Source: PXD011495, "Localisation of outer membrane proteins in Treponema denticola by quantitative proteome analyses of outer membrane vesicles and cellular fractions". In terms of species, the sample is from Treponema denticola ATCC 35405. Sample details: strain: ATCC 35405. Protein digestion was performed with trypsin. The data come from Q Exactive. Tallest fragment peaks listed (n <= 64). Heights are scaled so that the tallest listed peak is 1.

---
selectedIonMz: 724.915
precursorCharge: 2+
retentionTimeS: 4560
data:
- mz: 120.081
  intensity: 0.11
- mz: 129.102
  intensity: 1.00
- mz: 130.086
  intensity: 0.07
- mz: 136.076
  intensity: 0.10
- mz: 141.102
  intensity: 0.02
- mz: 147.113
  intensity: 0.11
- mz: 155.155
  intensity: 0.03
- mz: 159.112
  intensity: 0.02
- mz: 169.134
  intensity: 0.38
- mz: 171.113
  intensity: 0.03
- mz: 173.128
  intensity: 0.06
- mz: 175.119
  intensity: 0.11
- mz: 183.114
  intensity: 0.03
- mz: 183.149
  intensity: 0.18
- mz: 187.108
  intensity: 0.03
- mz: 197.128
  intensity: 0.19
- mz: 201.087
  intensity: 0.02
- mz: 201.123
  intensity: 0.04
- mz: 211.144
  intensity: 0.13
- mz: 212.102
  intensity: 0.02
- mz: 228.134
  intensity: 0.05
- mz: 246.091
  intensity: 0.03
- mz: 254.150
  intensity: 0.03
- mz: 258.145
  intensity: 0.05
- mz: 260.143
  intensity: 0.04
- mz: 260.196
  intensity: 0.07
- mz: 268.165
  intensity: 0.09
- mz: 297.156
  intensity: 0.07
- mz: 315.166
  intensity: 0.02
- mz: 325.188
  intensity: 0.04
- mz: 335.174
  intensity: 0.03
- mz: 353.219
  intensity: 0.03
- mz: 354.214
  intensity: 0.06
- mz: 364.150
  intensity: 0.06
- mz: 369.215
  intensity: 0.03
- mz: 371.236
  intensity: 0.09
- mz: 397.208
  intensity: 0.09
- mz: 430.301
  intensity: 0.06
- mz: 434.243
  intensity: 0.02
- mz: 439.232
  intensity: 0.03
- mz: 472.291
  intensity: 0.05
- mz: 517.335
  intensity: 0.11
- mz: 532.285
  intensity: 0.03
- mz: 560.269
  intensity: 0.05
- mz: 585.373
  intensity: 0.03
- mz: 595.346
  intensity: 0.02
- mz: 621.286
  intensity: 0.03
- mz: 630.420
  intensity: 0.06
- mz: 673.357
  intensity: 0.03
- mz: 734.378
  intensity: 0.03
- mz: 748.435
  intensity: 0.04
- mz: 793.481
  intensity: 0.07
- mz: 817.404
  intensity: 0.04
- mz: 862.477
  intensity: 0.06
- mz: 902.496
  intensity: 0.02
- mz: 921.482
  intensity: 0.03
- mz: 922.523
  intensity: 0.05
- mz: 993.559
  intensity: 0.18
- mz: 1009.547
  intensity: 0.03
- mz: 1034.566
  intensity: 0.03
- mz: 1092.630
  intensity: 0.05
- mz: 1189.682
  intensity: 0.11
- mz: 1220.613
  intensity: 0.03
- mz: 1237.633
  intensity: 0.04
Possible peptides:
1. MKPVAEYLSGLLK | 0.99
Modified residues: none
Formula: C67H113N15O18S
Share of listed intensity explained: 50%
Backbone bonds with an ion: 10 of 12
Source protein: Phosphoglycerate kinase (pgk, P62421)
Protein positions: 93-105
Measured neutral mass: 1447.815 Da
Fragment ions:
  129.102 y1-H2O+
  130.086 y1-NH3+
  136.076 immonium Y
  147.113 y1+
  258.145 int(LSG)
  260.143 b2+
  260.196 y2+
  268.165 int(PVA)
  364.150 int(AEY)
  397.208 int(PVAE)
  430.301 y4+
  517.335 y5+
  560.269 int(PVAEY)
  595.346 y11++
  630.420 y6+
  673.357 int(PVAEYL)
  793.481 y7+
  922.523 y8+
  993.559 y9+
  1092.630 y10+
  1189.682 y11+